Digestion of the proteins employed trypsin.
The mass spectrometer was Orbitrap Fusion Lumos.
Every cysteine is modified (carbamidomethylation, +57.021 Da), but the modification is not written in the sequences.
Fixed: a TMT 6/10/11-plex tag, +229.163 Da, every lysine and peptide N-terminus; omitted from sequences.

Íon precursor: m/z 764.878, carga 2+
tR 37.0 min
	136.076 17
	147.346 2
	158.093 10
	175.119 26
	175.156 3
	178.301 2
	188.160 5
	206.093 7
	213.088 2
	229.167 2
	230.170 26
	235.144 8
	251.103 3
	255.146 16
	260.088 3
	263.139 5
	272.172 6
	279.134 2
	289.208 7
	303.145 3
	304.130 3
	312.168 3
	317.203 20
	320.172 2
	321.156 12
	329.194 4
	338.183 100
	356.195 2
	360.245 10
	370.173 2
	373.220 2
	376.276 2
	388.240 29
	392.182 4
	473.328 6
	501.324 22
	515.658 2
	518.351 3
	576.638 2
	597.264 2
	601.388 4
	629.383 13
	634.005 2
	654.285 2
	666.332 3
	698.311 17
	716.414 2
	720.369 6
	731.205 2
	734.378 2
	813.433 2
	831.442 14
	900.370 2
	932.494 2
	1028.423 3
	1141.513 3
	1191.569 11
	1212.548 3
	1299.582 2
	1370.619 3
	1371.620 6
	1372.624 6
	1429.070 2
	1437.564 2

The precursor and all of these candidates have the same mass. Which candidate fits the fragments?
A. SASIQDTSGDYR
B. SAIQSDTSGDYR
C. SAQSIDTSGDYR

SAIQSDTSGDYR, listed as B.

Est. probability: 0.99
Peaks accounted for: 175.119 -> y1 +R | 338.183 -> y2 +Y | 597.264 -> y5 +SGD | 698.311 -> y6 +T | 900.370 -> y8 +SD | 1028.423 -> y9 +Q | 1141.513 -> y10 +I | 1212.548 -> y11 +A | 317.203 -> b1 +S | 388.240 -> b2 +A | 501.324 -> b3 +I | 629.383 -> b4 +Q | 716.414 -> b5 +S | 831.442 -> b6 +D | 932.494 -> b7 +T | 1191.569 -> b10 +SGD | 158.093 -> y1-NH3 | 320.172 -> y2-H2O | 321.156 -> y2-NH3 | 813.433 -> b6-H2O | 289.208 -> a1 | 360.245 -> a2 | 473.328 -> a3 | 601.388 -> a4 | 260.088 -> int. SGD | 136.076 -> Imm-Y | 230.170 -> tag ion